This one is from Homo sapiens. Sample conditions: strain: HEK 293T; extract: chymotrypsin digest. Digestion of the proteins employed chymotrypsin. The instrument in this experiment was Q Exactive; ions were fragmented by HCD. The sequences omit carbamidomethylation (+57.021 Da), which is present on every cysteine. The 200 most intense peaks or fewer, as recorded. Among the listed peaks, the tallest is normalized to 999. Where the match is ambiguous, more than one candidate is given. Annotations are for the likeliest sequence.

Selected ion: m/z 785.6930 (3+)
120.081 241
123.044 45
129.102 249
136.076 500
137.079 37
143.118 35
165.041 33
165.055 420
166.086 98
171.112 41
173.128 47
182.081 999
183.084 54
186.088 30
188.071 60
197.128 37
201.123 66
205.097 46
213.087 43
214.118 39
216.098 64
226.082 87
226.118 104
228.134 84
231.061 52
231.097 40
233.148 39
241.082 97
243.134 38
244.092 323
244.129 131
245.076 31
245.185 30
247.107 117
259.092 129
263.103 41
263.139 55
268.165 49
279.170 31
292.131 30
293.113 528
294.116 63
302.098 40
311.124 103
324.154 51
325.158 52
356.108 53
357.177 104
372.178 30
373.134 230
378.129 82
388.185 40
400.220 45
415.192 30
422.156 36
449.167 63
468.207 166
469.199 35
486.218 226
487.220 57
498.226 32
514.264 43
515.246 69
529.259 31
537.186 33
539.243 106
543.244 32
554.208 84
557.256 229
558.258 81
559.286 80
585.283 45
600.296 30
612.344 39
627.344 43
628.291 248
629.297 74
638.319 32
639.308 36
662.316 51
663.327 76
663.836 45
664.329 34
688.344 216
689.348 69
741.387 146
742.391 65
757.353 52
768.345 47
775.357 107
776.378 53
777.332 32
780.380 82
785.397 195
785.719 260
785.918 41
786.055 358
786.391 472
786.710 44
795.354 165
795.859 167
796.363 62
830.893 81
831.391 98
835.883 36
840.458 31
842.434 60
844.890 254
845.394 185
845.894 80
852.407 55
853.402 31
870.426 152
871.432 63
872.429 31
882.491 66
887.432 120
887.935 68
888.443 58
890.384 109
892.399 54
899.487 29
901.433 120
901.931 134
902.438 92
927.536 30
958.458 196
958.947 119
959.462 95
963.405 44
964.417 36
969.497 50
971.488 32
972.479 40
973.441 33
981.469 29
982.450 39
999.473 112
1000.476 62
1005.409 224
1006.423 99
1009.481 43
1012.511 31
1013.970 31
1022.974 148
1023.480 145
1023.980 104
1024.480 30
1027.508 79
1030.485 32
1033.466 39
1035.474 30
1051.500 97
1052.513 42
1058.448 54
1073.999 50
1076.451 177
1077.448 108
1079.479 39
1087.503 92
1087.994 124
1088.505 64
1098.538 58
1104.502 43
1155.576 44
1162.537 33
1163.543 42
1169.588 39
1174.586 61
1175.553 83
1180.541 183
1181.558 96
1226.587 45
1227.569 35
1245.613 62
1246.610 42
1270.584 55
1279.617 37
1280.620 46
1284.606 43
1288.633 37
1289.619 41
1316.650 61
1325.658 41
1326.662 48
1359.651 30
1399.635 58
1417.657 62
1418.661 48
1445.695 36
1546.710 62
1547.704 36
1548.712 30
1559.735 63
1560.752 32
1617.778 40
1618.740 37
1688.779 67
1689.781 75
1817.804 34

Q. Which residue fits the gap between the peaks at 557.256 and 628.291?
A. The spacing of 71.035 matches alanine (A), whose residue mass is 71.037.

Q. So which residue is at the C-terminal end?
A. Y = tyrosine.

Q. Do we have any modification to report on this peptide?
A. Yes, acetylation on the N-terminus.

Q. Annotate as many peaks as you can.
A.
imm F: 120.081
imm Y: 136.076
imm Y+i: 137.079
internal AV-CO: 143.118
internal AV: 171.112
y_1: 182.081
y_1+i: 183.084
internal NE-CO: 216.098
internal NE-H2O: 226.082
internal IN: 228.134
internal DD: 231.061
internal EE-CO: 231.097
internal EE-H2O: 241.082
internal NE: 244.092
internal DK: 244.129
internal EE: 259.092
internal FD: 263.103
y_2-H2O: 293.113
y_2-H2O+i: 294.116
internal DDA: 302.098
y_2: 311.124
b_3: 357.177
internal NEE: 373.134
internal FDD: 378.129
b_7^2: 388.185
internal KEAA: 400.220
internal EER: 415.192
y_3-H2O: 422.156
internal AFDD: 449.167
b_4-H2O: 468.207
b_4-NH3: 469.199
b_4: 486.218
b_4+i: 487.220
internal VEER: 514.264
a_5: 529.259
y_4-NH3: 537.186
b_5-H2O: 539.243
y_4: 554.208
b_5: 557.256
b_5+i: 558.258
a_6: 600.296
b_6: 628.291
b_6+i: 629.297
b_7-H2O: 757.353
b_7: 775.357
b_14^2: 795.354
b_14^2+i: 795.859
b_14^2+2i: 796.363
b_15-H2O^2: 835.883
b_15^2: 844.890
b_15^2+i: 845.394
b_15^2+2i: 845.894
b_8: 890.384
b_16^2: 901.433
b_16^2+i: 901.931
b_16^2+2i: 902.438
b_17^2: 958.458
b_9: 1005.409
b_18-H2O^2: 1013.970
b_18^2: 1022.974
b_18^2+i: 1023.480
b_18^2+2i: 1023.980
b_18^2+3i: 1024.480
y_8: 1051.500
y_8+i: 1052.513
b_10-H2O: 1058.448
b_10: 1076.451
b_10+i: 1077.448
b_19^2: 1087.503
y_9-H2O: 1162.537
y_9-H2O+i: 1163.543
y_9: 1180.541
y_10: 1279.617
y_10+i: 1280.620
b_15: 1688.779
b_15+i: 1689.781

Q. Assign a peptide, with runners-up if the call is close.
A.
- [Acetyl]-ADKEAAFDDAVEERVINEEY: 99%

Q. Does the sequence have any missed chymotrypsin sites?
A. 1, C-terminal to F7.

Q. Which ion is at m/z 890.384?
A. Peak m/z 890.384 -> b_8: the first 8 residues (ADKEAAFD), charge 1+.

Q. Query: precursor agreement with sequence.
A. The error is +0.9 ppm, given a calculated m/z of 785.6923.

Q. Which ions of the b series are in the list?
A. b3, b4, b5, b6, b7, b8, b9, b10, b14, b15, b16, b17, b18 and b19.